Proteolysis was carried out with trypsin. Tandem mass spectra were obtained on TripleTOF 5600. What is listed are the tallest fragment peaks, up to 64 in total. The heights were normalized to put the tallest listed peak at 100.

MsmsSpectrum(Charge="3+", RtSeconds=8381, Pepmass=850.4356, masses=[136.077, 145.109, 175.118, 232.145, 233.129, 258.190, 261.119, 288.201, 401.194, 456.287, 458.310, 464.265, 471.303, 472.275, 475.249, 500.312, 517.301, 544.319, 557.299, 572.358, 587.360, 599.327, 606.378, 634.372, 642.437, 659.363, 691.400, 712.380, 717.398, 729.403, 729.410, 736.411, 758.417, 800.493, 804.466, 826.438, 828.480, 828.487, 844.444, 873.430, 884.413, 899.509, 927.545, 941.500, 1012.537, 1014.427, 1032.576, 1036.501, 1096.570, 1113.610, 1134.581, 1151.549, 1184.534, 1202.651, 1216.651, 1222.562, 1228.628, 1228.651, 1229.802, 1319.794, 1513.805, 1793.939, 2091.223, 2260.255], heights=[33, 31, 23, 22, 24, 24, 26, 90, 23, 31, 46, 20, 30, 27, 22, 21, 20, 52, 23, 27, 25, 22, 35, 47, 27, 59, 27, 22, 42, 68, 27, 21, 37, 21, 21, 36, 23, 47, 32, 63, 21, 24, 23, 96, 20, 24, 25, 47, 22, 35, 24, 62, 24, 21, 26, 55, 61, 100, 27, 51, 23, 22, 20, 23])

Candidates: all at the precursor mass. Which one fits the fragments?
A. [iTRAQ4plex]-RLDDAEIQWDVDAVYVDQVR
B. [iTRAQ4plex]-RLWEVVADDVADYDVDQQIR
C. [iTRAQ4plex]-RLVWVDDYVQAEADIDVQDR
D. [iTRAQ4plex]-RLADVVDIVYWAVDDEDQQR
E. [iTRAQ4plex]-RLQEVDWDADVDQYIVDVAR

Answer: B
b and y ions that find a matching peak: 2 for A, 14 for B, 1 for C, 1 for D and 1 for E.

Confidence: 99%
Ions assigned:
175.118	y1
288.201	y2
544.319	y4
758.417	y6
873.430	y7
1036.501	y8
1151.549	y9
1222.562	y10
729.410	b4
828.487	b5
927.545	b6
1113.610	b8
557.299	b8++
1228.651	b9
1513.805	b12
712.380	b4-NH3
1096.570	b8-NH3
136.077	Imm-Y
145.109	cleaved tag